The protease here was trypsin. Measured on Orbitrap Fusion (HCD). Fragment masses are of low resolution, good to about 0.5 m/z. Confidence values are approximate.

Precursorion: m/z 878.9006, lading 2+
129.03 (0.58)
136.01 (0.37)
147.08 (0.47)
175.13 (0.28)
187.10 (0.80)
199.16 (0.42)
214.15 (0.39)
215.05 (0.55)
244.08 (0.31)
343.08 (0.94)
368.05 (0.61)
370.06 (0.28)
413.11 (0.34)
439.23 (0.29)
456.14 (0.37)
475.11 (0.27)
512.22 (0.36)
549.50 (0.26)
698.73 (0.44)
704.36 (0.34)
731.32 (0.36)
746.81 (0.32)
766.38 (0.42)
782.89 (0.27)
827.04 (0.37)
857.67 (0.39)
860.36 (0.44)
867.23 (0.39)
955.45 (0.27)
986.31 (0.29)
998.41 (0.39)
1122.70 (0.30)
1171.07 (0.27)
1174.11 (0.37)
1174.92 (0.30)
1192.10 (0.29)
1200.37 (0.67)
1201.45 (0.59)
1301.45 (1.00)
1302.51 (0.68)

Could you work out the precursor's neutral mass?
From (m/z − 1.00728) × 2 we get 1755.787 Da.

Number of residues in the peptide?
Its length is 15 residues.

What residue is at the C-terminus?
Lysine, i.e. K.

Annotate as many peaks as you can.
y1: 147.08
y6: 704.36
y7: 867.23
y8: 998.41
y10: 1200.37
y11: 1301.45
b2: 215.05
b3: 343.08
b4: 456.14
y1-H2O: 129.03
b4-NH3: 439.23
a2: 187.10
Imm-Y: 136.01
y10 iso1: 1201.45
y11 iso1: 1302.51

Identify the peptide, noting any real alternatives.
DVQLTSDMYEADLEK (confidence 0.99)

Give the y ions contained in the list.
y1, y6, y7, y8, y10 and y11.

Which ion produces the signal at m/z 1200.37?
m/z 1200.37: y10, the last 10 residues (SDMYEADLEK), charge 1+.

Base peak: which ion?
The peak at m/z 1301.45 belongs to y11, i.e. the last 11 residues (TSDMYEADLEK), charge 1+.